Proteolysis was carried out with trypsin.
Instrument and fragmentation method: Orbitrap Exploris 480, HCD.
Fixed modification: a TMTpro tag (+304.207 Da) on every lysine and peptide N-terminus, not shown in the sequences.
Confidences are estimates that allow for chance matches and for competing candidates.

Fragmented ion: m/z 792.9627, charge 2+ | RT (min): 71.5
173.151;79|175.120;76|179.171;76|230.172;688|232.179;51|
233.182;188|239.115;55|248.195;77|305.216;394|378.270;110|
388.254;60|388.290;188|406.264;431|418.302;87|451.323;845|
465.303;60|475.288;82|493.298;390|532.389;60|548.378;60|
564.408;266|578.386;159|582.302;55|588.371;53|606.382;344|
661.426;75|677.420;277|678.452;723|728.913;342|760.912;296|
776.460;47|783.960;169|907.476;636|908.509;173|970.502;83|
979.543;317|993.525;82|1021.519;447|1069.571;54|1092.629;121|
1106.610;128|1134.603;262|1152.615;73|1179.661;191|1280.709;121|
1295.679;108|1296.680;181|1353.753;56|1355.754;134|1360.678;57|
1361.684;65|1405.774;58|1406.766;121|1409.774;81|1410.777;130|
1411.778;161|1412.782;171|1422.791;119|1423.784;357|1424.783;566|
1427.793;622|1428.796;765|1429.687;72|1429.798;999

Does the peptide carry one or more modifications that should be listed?
No, none to report.

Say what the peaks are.
- y1, 451.323
- y2, 564.408
- y3, 678.452
- y5, 908.509
- y6, 979.543
- y7, 1092.629
- y8, 1179.661
- b1, 406.264
- b2, 493.298
- b3, 606.382
- b4, 677.420
- b6, 907.476
- b7, 1021.519
- b8, 1134.603
- y3-NH3, 661.426
- y4-NH3, 776.460
- b2-H2O, 475.288
- b3-H2O, 588.371
- a1, 378.270
- a2, 465.303
- a3, 578.386
- a7, 993.525
- a8, 1106.610
- precursor-H2O 2+, 783.960
- intact tag, 305.216

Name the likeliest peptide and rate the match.
TSLADDNLK (very high, 99%)